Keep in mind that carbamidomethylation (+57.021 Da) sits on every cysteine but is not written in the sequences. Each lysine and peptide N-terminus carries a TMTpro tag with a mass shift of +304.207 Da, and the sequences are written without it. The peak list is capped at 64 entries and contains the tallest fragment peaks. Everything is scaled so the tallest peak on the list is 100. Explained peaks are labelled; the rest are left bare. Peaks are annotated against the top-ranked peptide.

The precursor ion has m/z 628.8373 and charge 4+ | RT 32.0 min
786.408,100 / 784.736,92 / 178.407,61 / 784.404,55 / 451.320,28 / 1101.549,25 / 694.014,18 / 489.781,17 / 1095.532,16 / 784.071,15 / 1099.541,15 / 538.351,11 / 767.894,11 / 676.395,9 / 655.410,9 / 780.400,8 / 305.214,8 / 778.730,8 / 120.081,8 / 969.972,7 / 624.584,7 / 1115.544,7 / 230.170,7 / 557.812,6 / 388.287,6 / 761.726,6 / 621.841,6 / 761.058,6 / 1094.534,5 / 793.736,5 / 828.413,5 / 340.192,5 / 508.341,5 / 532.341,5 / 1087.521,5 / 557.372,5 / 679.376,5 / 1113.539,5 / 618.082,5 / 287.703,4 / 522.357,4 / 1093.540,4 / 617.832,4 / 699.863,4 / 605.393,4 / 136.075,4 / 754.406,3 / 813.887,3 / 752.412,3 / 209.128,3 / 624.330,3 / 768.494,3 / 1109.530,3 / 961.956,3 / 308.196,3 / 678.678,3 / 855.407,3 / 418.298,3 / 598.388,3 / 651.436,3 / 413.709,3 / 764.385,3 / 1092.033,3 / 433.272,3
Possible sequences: no reliable match

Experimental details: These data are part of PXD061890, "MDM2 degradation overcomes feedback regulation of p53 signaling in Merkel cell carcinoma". Sampled organism(s): Homo sapiens. enzyme=trypsin. Fragment spectra were generated by HCD and measured on Orbitrap Fusion Lumos.